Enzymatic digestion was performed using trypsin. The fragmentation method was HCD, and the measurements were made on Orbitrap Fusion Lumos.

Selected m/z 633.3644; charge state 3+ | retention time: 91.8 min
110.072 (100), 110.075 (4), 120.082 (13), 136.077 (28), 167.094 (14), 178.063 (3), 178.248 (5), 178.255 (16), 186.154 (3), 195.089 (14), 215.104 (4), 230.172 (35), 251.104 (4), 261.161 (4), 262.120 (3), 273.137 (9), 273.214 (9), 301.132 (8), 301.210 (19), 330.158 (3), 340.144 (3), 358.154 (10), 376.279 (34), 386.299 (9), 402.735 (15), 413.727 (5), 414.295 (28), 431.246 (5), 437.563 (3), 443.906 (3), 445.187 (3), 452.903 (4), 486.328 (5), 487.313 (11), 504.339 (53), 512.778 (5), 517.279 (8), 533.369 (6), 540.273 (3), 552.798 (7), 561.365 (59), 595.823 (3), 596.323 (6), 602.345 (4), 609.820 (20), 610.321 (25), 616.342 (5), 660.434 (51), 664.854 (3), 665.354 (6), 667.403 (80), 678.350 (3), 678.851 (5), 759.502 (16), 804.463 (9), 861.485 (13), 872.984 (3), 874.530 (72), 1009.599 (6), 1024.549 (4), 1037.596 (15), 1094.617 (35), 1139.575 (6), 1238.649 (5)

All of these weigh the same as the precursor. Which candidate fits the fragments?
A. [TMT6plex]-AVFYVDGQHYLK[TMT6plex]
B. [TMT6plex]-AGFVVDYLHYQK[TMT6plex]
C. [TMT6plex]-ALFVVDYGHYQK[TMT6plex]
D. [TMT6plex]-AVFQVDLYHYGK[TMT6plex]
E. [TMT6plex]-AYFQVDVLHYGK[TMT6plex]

C fits best.

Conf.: confident
Ions assigned:
- 110.072: immonium H
- 120.082: immonium F
- 136.077: immonium Y
- 167.094: internal GH-CO
- 195.089: internal GH
- 215.104: internal VD
- 230.172: cleaved tag
- 261.161: internal LF
- 273.137: internal HY-CO
- 273.214: a1
- 301.132: internal HY
- 301.210: b1
- 358.154: internal YGH
- 376.279: y1
- 386.299: a2
- 402.735: y4++
- 414.295: b2
- 431.246: y5++
- 486.328: y2-H2O
- 487.313: y2-NH3
- 504.339: y2
- 512.778: y6++
- 533.369: a3
- 561.365: b3
- 616.342: b9++
- 660.434: b4
- 667.403: y3
- 759.502: b5
- 804.463: y4
- 861.485: y5
- 874.530: b6
- 1009.599: a7
- 1024.549: y6
- 1037.596: b7
- 1094.617: b8
- 1139.575: y7
- 1238.649: y8